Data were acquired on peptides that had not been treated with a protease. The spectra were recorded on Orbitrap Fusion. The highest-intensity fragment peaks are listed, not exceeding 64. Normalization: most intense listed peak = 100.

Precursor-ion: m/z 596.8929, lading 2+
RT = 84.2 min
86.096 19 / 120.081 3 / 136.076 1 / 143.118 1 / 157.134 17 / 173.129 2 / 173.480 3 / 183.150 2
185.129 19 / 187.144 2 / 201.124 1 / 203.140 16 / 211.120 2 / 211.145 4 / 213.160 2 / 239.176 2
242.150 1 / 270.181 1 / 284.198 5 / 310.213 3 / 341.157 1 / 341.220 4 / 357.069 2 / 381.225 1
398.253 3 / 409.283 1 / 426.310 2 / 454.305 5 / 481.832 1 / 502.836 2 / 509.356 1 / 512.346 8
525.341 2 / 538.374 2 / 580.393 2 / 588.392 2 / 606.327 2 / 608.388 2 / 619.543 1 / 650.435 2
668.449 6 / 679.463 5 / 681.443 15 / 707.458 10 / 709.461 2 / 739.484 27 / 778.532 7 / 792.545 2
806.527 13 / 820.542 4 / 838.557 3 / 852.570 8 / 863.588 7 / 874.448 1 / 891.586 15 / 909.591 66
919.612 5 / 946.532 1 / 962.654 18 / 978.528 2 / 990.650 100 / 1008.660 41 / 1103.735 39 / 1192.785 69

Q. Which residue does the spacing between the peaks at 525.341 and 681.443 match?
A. Peak-to-peak difference 156.102; matches arginine (R), residue mass 156.101.

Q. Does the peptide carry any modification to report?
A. No, there is none to report.

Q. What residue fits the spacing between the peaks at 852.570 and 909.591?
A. The gap equals 57.021 and corresponds to glycine (G), which has a residue mass of 57.021.

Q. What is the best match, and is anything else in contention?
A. ALVGLARPLVLA (high)

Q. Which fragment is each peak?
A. 86.10 is imm L/I, 157.13 is a2, 183.15 is internal PL-CO, 185.13 is b2, 203.14 is y2, 211.15 is internal PL, 213.16 is internal LV, 242.15 is internal GLA, 270.18 is internal LVG, 284.20 is b3, 310.21 is internal PLV, 341.22 is b4, 398.25 is internal GLAR, 426.31 is a5, 454.31 is b5, 512.35 is y5, 525.34 is b6, 668.45 is y6, 681.44 is b7, 739.48 is y7, 852.57 is y8, 863.59 is a9, 891.59 is b9, 909.59 is y9, 962.65 is a10, 990.65 is b10, 1008.66 is y10, 1103.74 is b11, 1192.79 is parent

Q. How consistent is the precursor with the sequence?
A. The m/z calculates to 596.8924, so the error is +0.8 ppm.

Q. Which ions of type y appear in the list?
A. y2, y5, y6, y7, y8, y9 and y10.

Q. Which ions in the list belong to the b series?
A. b2, b3, b4, b5, b6, b7, b9, b10 and b11.

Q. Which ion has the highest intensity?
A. m/z 990.650 is b10: the first 10 residues (ALVGLARPLV), charge 1+.